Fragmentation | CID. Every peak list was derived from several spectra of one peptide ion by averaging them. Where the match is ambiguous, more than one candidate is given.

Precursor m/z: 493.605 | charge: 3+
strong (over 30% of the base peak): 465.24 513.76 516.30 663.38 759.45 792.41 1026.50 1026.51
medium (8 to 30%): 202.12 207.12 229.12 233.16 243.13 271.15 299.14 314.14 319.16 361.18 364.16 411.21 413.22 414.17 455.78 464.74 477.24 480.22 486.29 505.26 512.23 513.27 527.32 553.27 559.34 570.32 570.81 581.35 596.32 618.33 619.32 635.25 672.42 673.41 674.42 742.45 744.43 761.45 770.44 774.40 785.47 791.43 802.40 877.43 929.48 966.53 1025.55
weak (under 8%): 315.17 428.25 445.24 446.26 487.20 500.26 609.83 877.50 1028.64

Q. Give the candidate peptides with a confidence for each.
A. EIPLPHEFILN[+0.9840]R
Certainty: 99%

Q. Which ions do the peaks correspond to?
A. 202.12: y3++, 243.13: b2+, 364.16: PHE internal, 414.17: HEF internal, 465.24: y7++, 477.24: LPHE internal, 505.26: y8-NH3++, 513.76: y8++, 516.30: y4+, 570.32: y9++, 570.81: y9++ isotope, 609.83: y10-H2O++, 663.38: y5+, 774.40: y6-H2O+, 792.41: y6+, 929.48: y7+, 1026.51: y8+

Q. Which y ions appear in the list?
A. y3, y4, y5, y6, y7, y8 and y9.

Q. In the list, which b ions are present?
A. b2.

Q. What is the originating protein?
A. Photosystem I P700 chlorophyll a apoprotein A1 (psaA, P04966), residues 234 to 245.